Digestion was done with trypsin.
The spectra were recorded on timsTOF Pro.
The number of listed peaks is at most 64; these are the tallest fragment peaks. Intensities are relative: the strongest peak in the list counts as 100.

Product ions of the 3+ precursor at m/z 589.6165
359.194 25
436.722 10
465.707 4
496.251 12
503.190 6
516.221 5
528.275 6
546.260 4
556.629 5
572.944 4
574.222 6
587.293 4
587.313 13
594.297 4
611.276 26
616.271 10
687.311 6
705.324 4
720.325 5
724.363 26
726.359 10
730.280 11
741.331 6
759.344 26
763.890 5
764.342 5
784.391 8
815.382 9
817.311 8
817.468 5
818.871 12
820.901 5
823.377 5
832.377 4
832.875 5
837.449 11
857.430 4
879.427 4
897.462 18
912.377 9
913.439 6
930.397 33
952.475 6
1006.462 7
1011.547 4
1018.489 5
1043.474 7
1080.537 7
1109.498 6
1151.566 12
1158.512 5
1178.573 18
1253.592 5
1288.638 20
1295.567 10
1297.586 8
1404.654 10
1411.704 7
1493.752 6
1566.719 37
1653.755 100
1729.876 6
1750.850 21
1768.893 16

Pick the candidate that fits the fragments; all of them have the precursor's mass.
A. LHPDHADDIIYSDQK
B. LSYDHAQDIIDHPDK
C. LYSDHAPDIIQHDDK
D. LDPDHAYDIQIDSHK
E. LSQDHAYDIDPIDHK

Answer: B
Matching b and y ions: 1 for A, 16 for B, 7 for C, 1 for D and 10 for E.

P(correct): 99%
Marked peaks: y3 at 359.194, b8++ at 465.707, y4 at 496.251, SYDH internal at 503.190, y5 at 611.276, b5 at 616.271, b6 at 687.311, y6 at 724.363, y14-NH3++ at 818.871, y7 at 837.449, b8-H2O at 912.377, b8 at 930.397, y8 at 952.475, b9 at 1043.474, y9 at 1080.537, y10 at 1151.566, b11-H2O at 1253.592, y11 at 1288.638, y13 at 1566.719, y14 at 1653.755